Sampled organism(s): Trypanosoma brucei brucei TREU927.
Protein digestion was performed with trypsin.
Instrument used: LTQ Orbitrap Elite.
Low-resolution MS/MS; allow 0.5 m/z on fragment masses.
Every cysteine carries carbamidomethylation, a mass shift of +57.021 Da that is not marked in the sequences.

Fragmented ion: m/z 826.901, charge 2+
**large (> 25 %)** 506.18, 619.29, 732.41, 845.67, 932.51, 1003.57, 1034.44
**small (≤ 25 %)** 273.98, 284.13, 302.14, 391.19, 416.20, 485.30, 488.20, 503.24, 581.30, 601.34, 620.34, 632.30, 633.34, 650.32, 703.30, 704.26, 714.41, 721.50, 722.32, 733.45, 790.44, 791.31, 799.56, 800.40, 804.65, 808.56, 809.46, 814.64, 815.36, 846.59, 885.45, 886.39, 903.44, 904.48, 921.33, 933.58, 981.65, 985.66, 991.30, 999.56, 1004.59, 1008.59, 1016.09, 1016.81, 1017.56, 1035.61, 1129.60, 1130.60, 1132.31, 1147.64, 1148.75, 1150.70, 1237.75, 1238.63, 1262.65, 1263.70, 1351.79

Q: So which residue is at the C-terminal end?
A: It is arginine (R).

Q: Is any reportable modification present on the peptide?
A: None to report.

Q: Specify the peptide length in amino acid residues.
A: Peptide length = 14 residues.

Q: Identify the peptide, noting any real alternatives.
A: DWNSFASLLLDSER, near certain, 99%

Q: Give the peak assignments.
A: y5+ (619.29), y6+ (732.41), y8+ (932.51), y9+ (1003.57), y4+ (506.18), y7+ (845.67), b9+ (1034.44), y9+ 13C (1004.59), y10+ (1150.70), y3+ (391.19), b7+ (808.56), b10+ (1147.64), b8-H2O+ (903.44), y8+ 13C (933.58), y6+ 13C (733.45), y11+ (1237.75), b10-NH3+ (1130.60), b8+ (921.33), b6+ (721.50), b6-NH3+ (704.26), b6-H2O+ (703.30), b10+ 13C (1148.75), b2-H2O+ (284.13), b7-NH3+ (791.31), b9+ 13C (1035.61), b5-H2O+ (632.30), y5+ 13C (620.34), b9-NH3+ (1017.56), b4+ (503.24), b2+ (302.14), b11+ (1262.65), y12+ (1351.79), b10-H2O+ (1129.60), b5+ (650.32), y4-H2O+ (488.20), y11+ 13C (1238.63), y7+ 13C (846.59), b7-H2O+ (790.44), a2+ (273.98), y6-H2O+ (714.41), y9-H2O+ (985.66), b4-H2O+ (485.30), y5-H2O+ (601.34), b11+ 13C (1263.70), b3+ (416.20), b6+ 13C (722.32)

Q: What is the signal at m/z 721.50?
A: m/z: 721.50 | Ion: b6+ | Description: the first 6 residues (DWNSFA), charge 1+

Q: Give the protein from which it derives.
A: Uncharacterized protein (30M24.350, Q586Q0), residues 551 to 564.

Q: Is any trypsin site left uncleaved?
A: No missed cleavages.